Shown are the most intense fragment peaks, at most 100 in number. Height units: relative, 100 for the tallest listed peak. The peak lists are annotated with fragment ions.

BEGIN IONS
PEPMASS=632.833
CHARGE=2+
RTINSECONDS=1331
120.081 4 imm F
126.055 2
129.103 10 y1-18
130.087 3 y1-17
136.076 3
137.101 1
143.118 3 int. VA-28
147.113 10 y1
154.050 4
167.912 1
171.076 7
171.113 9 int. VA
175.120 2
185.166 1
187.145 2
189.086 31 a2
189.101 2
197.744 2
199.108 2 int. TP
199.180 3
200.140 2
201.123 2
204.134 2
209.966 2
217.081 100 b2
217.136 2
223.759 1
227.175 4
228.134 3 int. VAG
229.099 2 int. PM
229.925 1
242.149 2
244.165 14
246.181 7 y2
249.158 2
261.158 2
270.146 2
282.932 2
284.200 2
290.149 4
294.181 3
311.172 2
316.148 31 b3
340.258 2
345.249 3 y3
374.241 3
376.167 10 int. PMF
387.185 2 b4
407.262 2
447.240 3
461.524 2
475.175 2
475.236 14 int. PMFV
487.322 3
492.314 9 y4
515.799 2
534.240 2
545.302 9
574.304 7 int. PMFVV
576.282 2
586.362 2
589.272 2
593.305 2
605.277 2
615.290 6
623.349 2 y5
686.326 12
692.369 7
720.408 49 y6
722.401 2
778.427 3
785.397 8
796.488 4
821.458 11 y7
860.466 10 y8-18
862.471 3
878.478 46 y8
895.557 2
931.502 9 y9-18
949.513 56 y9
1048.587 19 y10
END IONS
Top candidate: SQ[Deamidated]VAGTPMFVVK (confidence 0.99)
Molecular formula: C57H93N13O17S
Protein: Elongation factor 2 (EEF2, P13639)
Residues: 774-785
Precursor neutral mass: 1263.651 Da
Order taken from the database: S1-Q2

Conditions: Derived from Homo sapiens. Sample conditions: run type: fraction series; strain: HEK293; material: cells; fraction: 22. Dissociation method: HCD.